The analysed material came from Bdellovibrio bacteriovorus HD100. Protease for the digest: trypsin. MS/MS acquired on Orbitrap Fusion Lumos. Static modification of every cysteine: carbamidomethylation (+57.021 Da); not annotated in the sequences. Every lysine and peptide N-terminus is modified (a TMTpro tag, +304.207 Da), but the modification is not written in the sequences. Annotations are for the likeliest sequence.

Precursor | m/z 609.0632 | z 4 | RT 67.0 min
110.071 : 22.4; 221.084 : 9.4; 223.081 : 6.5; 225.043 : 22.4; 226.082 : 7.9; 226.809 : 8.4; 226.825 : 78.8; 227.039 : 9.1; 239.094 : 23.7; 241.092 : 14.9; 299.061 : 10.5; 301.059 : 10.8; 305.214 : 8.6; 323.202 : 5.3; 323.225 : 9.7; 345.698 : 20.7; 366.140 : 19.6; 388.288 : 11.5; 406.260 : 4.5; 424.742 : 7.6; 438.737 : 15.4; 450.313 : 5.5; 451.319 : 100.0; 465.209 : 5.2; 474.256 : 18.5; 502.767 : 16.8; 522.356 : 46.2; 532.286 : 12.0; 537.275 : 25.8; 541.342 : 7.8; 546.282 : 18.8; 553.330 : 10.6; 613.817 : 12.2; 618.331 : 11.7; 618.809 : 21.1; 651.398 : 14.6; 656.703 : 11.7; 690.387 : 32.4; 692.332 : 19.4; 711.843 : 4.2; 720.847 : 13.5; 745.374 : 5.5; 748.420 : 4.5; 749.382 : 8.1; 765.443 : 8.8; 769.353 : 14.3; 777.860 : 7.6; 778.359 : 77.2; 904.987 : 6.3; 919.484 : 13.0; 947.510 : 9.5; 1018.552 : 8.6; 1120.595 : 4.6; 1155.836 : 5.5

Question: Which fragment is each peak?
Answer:
  110.071 imm H
  305.214 whole tag
  345.698 b3^2+
  406.260 b1
  438.737 b4^2+
  451.319 y1
  474.256 b5^2+
  502.767 b6^2+
  522.356 y2
  537.275 b7-H2O^2+
  546.282 b7^2+
  553.330 b2
  618.809 b8-H2O^2+
  651.398 y3
  690.387 b3
  692.332 b9^2+
  711.843 b10-H2O^2+
  720.847 b10^2+
  748.420 y4-NH3
  765.443 y4
  769.353 b11-H2O^2+
  778.359 b11^2+
  947.510 b5

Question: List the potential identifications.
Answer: TFHWAGSYEGDLNEAK (99%)

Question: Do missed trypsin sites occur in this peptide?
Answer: It has none.

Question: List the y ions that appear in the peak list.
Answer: y1, y2, y3 and y4.

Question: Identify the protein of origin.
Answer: Carbohydrate kinase, PfkB family (pfkB, Q6MPV6), residues 78 to 93.

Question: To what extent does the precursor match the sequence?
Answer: The deviation from the calculated m/z of 609.0637 is -0.9 ppm.